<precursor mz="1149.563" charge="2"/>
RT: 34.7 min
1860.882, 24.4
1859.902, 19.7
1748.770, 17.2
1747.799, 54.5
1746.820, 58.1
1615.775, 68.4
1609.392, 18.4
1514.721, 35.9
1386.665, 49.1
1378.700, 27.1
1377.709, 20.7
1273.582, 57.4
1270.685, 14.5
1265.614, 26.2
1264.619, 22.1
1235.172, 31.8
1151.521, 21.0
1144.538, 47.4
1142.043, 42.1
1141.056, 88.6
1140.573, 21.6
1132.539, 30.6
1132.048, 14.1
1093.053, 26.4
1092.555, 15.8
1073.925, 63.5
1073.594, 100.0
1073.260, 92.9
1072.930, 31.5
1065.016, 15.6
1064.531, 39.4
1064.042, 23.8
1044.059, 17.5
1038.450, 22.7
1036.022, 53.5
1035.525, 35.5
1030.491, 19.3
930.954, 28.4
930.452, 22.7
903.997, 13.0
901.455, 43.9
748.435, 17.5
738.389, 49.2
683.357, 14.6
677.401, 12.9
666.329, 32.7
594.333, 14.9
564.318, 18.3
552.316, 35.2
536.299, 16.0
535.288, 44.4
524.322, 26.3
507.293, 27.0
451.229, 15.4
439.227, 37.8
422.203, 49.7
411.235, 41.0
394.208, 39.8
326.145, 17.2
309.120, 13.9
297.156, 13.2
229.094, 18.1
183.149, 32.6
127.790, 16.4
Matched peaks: 229.094: b3 | 309.120: b4-NH3 | 326.145: b4 | 411.235: a5 | 422.203: b5-NH3 | 439.227: b5 | 524.322: a6 | 535.288: b6-NH3 | 552.316: b6 | 594.333: y4 | 666.329: b7-NH3 | 683.357: b7 | 738.389: y6 | 901.455: y7 | 930.452: y15++ | 930.954: y15++ M+1 | 1030.491: y8 | 1035.525: y17++ | 1036.022: y17++ M+1 | 1064.042: y18++ | 1092.555: y19++ | 1093.053: y19++ M+1 | 1140.573: parent-H2O++ | 1141.056: parent-NH3++ | 1144.538: y9 | 1273.582: y10 | 1386.665: y11 | 1514.721: y12 | 1615.775: y13 | 1746.820: y14 | 1859.902: y15
Sequence: NGGPILMTQLENEYGSYQRK (almost certain, 99%)
Matched intensity: 53%
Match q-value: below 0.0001
Taxon: Akkermansia muciniphila

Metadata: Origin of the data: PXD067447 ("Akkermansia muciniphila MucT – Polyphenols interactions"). The sample is from Akkermansia muciniphila ATCC BAA-835. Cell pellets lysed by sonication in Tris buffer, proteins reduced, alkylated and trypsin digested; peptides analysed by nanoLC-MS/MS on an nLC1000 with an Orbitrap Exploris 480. Sample conditions: strain: MucT (ATCC BAA-835); material: cells; medium: basal medium; treatment: vehicle control; time: 21 h. Enzyme used for proteolysis: trypsin. Spectra from Orbitrap Exploris 480, fragmentation method HCD.